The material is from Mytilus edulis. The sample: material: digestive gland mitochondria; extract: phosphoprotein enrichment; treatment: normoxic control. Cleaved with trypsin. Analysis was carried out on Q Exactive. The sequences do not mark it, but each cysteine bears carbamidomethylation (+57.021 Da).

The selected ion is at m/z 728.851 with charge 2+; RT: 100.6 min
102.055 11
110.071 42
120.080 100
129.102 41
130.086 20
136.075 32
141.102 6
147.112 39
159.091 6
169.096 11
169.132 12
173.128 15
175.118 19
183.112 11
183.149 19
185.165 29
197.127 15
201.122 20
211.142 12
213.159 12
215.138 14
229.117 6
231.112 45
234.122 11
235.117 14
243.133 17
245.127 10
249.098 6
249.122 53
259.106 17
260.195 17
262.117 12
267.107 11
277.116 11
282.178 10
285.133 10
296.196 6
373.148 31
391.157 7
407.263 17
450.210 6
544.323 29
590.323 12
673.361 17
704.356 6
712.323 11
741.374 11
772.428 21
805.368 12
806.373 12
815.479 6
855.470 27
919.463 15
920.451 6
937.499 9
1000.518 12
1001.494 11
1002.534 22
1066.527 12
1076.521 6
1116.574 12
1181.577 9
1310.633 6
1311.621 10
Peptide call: EFNFM[Oxidation]VEHFLK, very strong
Chemical formula: C69H97N15O18S
Calculated monoisotopic mass: 1455.6857 Da
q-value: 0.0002
Protein's organism: Mytilus edulis
Precursor neutral mass: 1455.687 Da
Labelled peaks:
102.055 11 a1+
110.071 42 Imm-H
120.080 100 Imm-F
129.102 41 y1-H2O+
130.086 20 y1-NH3+
136.075 32 n/a
141.102 6 n/a
147.112 39 y1+
159.091 6 n/a
169.096 11 n/a
169.132 12 n/a
173.128 15 n/a
175.118 19 n/a
183.112 11 n/a
183.149 19 n/a
185.165 29 n/a
197.127 15 n/a
201.122 20 int(VE-CO)
211.142 12 n/a
213.159 12 n/a
215.138 14 n/a
229.117 6 int(VE)
231.112 45 n/a
234.122 11 int(FN-CO)
235.117 14 n/a
243.133 17 n/a
245.127 10 n/a
249.098 6 int(EH-H2O)
249.122 53 a2+
259.106 17 b2-H2O+
260.195 17 y2+
262.117 12 int(FN)
267.107 11 int(EH)
277.116 11 b2+
282.178 10 n/a
285.133 10 int(HF)
296.196 6 n/a
373.148 31 b3-H2O+
391.157 7 b3+
407.263 17 y3+
450.210 6 n/a
544.323 29 y4+
590.323 12 n/a
673.361 17 y5+
704.356 6 n/a
712.323 11 n/a
741.374 11 n/a
772.428 21 y6+
805.368 12 n/a
806.373 12 n/a
815.479 6 n/a
855.470 27 y7-CH4SO+
919.463 15 y7+
920.451 6 n/a
937.499 9 n/a
1000.518 12 n/a
1001.494 11 n/a
1002.534 22 y8-CH4SO+
1066.527 12 y8+
1076.521 6 n/a
1116.574 12 y9-CH4SO+
1181.577 9 n/a
1310.633 6 n/a
1311.621 10 n/a